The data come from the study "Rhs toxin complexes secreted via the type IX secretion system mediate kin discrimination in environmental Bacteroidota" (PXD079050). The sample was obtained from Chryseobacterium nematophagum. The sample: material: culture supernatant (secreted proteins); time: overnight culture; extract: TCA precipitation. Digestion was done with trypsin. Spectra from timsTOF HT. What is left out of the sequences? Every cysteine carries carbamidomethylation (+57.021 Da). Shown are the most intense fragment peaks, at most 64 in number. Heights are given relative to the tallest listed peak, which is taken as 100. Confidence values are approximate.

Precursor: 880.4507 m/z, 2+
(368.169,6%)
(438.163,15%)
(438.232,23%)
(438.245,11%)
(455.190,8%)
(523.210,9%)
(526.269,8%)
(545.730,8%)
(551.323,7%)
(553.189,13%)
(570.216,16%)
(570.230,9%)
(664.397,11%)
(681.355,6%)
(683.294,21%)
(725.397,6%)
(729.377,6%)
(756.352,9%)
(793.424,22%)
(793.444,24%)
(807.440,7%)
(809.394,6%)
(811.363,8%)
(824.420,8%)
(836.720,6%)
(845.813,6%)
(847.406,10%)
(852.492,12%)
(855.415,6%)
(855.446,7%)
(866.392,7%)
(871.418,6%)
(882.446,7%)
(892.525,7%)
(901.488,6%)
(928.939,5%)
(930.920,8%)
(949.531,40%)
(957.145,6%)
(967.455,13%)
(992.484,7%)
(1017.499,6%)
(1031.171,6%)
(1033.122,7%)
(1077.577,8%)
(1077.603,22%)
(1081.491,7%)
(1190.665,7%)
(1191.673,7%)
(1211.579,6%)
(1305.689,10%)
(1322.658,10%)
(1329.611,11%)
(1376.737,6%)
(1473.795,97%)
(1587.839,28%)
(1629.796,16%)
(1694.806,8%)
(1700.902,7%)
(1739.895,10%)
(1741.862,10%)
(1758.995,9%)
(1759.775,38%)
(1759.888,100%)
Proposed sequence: N(+0.98)GNPADLQGVELIYQK
Posterior probability: 75%
Other contenders: NGN(+0.98)PADLQGVELIYQK, probability 20%
The fragments leave the site open.
From protein: Protein GrpE (grpE, A0A3M7L9C8); Species: Chryseobacterium nematophagum
Assignments under the best match: y3+ = 438.232; y4+ = 551.323; y5+ = 664.397; y6+ = 793.444; y7+ = 892.525; y8+ = 949.531; y9+ = 1077.603; y10+ = 1190.665; y11+ = 1305.689; y12+ = 1376.737; y13+ = 1473.795; y14+ = 1587.839; b5+ = 455.190; b6+ = 570.216; b7+ = 683.294; b8+ = 811.363; b10+ = 967.455; b13+ = 1322.658; b5-NH3+ = 438.163; b6-NH3+ = 553.189; prec+ = 1759.888; y10+ M+1 = 1191.673